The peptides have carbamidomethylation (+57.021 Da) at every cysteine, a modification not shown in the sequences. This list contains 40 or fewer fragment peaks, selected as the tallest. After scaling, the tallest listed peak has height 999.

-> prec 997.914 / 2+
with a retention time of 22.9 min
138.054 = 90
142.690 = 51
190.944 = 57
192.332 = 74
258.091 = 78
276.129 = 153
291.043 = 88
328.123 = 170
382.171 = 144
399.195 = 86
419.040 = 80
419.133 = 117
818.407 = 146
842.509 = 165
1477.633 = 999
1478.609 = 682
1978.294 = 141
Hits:
1. SGNCVPCNQCGPGMELSK (prob. 60%)
2. another sequence or form (prob. 40%)
Neutral mass: 1993.813 Da
Assigned peaks:
138.054 = 90 = ?
142.690 = 51 = ?
190.944 = 57 = ?
192.332 = 74 = ?
258.091 = 78 = ?
276.129 = 153 = ?
291.043 = 88 = ?
328.123 = 170 = ?
382.171 = 144 = ?
399.195 = 86 = ?
419.040 = 80 = ?
419.133 = 117 = b4
818.407 = 146 = y8
842.509 = 165 = ?
1477.633 = 999 = y13
1478.609 = 682 = ?
1978.294 = 141 = ?

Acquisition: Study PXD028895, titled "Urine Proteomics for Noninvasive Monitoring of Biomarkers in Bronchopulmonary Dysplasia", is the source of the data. The sample comes from Homo sapiens. The sample: material: urine; time: within 72 hours of birth; extract: MStern Blotting tryptic digest. Protease used: trypsin. Data were collected with HCD fragmentation on Q Exactive.